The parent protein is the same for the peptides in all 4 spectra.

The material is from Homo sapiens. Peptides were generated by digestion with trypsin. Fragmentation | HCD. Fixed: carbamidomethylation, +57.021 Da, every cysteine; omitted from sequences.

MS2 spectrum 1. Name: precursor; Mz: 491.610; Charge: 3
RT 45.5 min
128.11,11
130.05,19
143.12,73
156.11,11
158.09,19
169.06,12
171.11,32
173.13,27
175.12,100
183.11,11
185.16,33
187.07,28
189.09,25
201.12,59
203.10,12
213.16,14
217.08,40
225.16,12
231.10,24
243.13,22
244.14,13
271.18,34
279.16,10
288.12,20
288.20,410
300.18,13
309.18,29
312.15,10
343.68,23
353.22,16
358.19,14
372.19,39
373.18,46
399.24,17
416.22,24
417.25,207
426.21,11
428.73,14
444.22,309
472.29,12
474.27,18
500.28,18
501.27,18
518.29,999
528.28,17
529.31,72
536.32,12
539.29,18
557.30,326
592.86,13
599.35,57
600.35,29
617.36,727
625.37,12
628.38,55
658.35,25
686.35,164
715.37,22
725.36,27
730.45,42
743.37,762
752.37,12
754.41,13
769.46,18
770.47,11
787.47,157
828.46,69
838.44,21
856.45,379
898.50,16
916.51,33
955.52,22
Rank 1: RSEALQ[Deamidated]GLVTELR 90%
Peak labels: 175.12 y1 +R; 288.20 y2 +L; 417.25 y3 +E; 518.29 y4 +T; 617.36 y5 +V; 309.18 y5++; 730.45 y6 +L; 787.47 y7 +G; 916.51 y8 +Q[Deamidated]; 244.14 b2 +RS; 373.18 b3 +E; 444.22 b4 +A; 557.30 b5 +L; 279.16 b5++; 686.35 b6 +Q[Deamidated]; 343.68 b6++; 743.37 b7 +G; 372.19 b7++; 856.45 b8 +L; 428.73 b8++; 955.52 b9 +V; 158.09 y1-NH3; 271.18 y2-NH3; 399.24 y3-H2O; 500.28 y4-H2O; 501.27 y4-NH3; 599.35 y5-H2O; 769.46 y7-H2O; 898.50 y8-H2O; 426.21 b4-H2O; 539.29 b5-H2O; 725.36 b7-H2O; 838.44 b8-H2O; 416.22 a4; 529.31 a5; 658.35 a6; 715.37 a7; 828.46 a8; 143.12 GL-CO internal; 171.11 GL internal; 173.13 VT-CO internal; 183.11 VT-H2O internal; 185.16 LV-CO internal; 187.07 Q[Deamidated]G internal; 189.09 SE-CO internal; 201.12 VT internal; 203.10 TE-CO internal; 213.16 LV internal; 217.08 SE internal; 231.10 TE internal; 243.13 LQ[Deamidated] internal; 288.12 SEA internal

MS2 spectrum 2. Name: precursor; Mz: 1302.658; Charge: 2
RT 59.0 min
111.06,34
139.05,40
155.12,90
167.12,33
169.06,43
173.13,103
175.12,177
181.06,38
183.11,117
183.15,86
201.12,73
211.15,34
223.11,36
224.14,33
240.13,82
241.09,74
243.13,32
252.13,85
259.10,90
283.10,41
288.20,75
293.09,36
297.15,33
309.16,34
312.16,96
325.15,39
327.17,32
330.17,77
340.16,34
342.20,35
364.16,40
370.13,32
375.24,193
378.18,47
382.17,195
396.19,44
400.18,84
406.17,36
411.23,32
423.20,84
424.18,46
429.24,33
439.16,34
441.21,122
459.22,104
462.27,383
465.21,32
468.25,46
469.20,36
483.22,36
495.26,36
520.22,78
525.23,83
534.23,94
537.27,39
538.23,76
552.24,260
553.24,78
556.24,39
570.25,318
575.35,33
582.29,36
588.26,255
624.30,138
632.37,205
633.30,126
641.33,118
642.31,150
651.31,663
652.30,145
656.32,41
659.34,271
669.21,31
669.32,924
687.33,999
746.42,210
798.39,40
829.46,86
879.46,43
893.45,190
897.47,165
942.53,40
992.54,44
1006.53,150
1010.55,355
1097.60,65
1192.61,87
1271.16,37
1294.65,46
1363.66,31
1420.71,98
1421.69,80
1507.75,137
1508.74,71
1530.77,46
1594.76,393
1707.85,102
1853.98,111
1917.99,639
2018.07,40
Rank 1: GGGSSLEVPIISSGGNWLM[Oxidation]NGLSSLR 99%
Peak labels: 175.12 y1 +R; 288.20 y2 +L; 375.24 y3 +S; 462.27 y4 +S; 575.35 y5 +L; 632.37 y6 +G; 746.42 y7 +N; 893.45 y8 +M[Oxidation]; 1006.53 y9 +L; 1192.61 y10 +W; 1363.66 y12 +GN; 1420.71 y13 +G; 1507.75 y14 +S; 1594.76 y15 +S; 1707.85 y16 +I; 1917.99 y18 +PI; 259.10 b4; 459.22 b6 +SL; 588.26 b7 +E; 687.33 b8 +V; 897.47 b10 +PI; 1010.55 b11 +I; 1097.60 b12 +S; 942.53 y9-CH4SO; 1530.77 y15-CH4SO; 1853.98 y18-CH4SO; 241.09 b4-H2O; 441.21 b6-H2O; 570.25 b7-H2O; 669.32 b8-H2O; 879.46 b10-H2O; 992.54 b11-H2O; 659.34 a8; 173.13 SL-CO internal; 183.11 SL-H2O internal; 183.15 PI-CO internal; 201.12 SL internal; 211.15 PI internal; 243.13 LE internal; 312.16 SLE-H2O internal; 330.17 SLE internal; 342.20 LEV internal; 429.24 SLEV internal

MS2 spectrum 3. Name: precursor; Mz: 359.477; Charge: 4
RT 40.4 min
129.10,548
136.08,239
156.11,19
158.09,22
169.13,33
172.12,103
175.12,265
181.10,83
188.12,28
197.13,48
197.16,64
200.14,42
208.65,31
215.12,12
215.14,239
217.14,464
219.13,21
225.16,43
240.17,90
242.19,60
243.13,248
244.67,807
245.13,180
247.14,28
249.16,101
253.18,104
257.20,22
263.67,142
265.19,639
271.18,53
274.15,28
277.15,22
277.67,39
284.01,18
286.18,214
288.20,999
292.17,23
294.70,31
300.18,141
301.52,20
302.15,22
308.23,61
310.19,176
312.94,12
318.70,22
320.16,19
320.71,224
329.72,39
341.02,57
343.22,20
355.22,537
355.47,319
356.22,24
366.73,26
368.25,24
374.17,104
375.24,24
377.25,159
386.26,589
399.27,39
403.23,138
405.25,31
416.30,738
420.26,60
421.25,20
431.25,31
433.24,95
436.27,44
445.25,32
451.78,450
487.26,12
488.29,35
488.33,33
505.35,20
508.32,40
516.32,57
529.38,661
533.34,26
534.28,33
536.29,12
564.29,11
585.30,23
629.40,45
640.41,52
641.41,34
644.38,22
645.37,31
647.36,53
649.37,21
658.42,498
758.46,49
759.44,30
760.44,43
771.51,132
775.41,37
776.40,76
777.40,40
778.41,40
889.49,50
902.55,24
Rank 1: KKYIMLEIKLR 99%
Peak labels: 175.12 y1 +R; 288.20 y2 +L; 416.30 y3 +K; 208.65 y3++; 529.38 y4 +I; 265.19 y4++; 658.42 y5 +E; 329.72 y5++; 771.51 y6 +L; 386.26 y6++; 902.55 y7 +M; 451.78 y7++; 301.52 y7+++; 508.32 y8++ +I; 436.27 y10+++ +KY; 257.20 b2 +KK; 129.10 b2++; 420.26 b3 +Y; 533.34 b4 +I; 158.09 y1-NH3; 271.18 y2-NH3; 399.27 y3-NH3; 200.14 y3-NH3++; 640.41 y5-H2O; 320.71 y5-H2O++; 377.25 y6-H2O++; 240.17 b2-NH3; 403.23 b3-NH3; 516.32 b4-NH3; 647.36 b5-NH3; 760.44 b6-NH3; 889.49 b7-NH3; 445.25 b7-NH3++; 505.35 a4; 355.22 p-NH3++++; 215.14 LE-CO internal; 217.14 IM-CO internal; 242.19 IK internal; 243.13 LE internal; 245.13 IM internal; 249.16 YI-CO internal; 277.15 YI internal; 292.17 KY internal; 356.22 LEI internal; 374.17 MLE internal; 405.25 KYI internal; 487.26 IMLE internal; 536.29 KYIM internal; 136.08 imm. Y; 355.47 p-NH3++++ isotope

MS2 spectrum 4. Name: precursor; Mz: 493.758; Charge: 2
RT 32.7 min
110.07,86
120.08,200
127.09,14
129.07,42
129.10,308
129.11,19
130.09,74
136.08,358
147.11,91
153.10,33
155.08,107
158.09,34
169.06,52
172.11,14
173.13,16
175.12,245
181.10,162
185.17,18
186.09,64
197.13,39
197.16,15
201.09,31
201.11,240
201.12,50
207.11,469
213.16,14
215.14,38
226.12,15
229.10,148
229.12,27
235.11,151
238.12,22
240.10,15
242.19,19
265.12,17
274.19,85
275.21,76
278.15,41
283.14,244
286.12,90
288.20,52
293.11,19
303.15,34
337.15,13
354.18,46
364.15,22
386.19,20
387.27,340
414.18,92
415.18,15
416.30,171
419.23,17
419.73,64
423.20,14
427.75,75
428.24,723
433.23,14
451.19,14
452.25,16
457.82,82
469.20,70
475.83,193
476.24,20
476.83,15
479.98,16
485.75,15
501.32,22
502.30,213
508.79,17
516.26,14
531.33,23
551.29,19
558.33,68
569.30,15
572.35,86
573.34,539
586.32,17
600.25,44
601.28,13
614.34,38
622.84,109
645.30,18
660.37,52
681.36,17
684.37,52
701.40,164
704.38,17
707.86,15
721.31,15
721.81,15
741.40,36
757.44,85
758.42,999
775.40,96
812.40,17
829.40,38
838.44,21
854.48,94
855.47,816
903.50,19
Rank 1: MPGQAN[Deamidated]LVR 99%
Peak labels: 175.12 y1 +R; 274.19 y2 +V; 387.27 y3 +L; 502.30 y4 +N[Deamidated]; 573.34 y5 +A; 701.40 y6 +Q; 758.42 y7 +G; 855.47 y8 +P; 428.24 y8++; 229.10 b2 +MP; 286.12 b3 +G; 414.18 b4 +Q; 600.25 b6 +AN[Deamidated]; 812.40 b8 +LV; 158.09 y1-NH3; 684.37 y6-NH3; 838.44 y8-NH3; 201.11 a2; 386.19 a4; 127.09 PG-CO internal; 155.08 PG internal; 185.17 LV-CO internal; 186.09 GQ internal; 201.12 N[Deamidated]L-CO internal; 213.16 LV internal; 229.12 N[Deamidated]L internal; 283.14 PGQ internal; 354.18 PGQA internal; 469.20 PGQAN[Deamidated] internal

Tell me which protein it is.
Rho GTPase-activating protein 22 (ARHGAP22, Q7Z5H3).

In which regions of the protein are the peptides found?
MPGQANLVR (196-204), GGGSSLEVPIISSGGNWLMNGLSSLR (444-469), RSEALQGLVTELR (595-607), KKYIMLEIKLR (647-657).

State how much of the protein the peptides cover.
They cover 59 of 698 residues (8%).